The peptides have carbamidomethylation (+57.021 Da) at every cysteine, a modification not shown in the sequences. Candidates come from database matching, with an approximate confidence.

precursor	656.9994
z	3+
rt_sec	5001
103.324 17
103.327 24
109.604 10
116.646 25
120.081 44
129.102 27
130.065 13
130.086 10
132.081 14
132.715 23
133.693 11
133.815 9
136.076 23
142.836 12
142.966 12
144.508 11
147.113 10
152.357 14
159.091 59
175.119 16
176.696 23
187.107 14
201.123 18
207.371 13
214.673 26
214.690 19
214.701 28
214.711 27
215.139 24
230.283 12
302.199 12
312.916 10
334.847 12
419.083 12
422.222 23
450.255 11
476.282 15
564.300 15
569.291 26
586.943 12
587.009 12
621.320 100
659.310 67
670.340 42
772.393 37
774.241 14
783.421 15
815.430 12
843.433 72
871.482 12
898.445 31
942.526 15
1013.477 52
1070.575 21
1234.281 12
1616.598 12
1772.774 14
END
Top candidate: GRSVSGDIAIDDITFSTSK
Estimated confidence: 99%
Next best: nothing close
Modifications: none
Formula: C83H137N23O32
Theoretical neutral mass: 1967.9800 Da
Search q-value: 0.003
Peak assignments: {"843.43": "b9", "659.31": "b7", "159.09": "y3-H2O^2", "1013.48": "y9", "120.08": "F immonium", "670.34": "y6", "772.39": "b8", "898.45": "y8", "129.10": "y1-H2O", "569.29": "y5", "422.22": "y4", "783.42": "y7", "147.11": "y1", "130.09": "y1-NH3"}

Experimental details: Species of origin: Stylophora pistillata. Sample conditions: material: skeleton (cleaned skeletal powder); treatment: BS3 cross-linking; extract: EDTA-soluble skeletal organic matrix. Peptides were produced with trypsin as the protease. For these measurements the instrument was Q Exactive HF.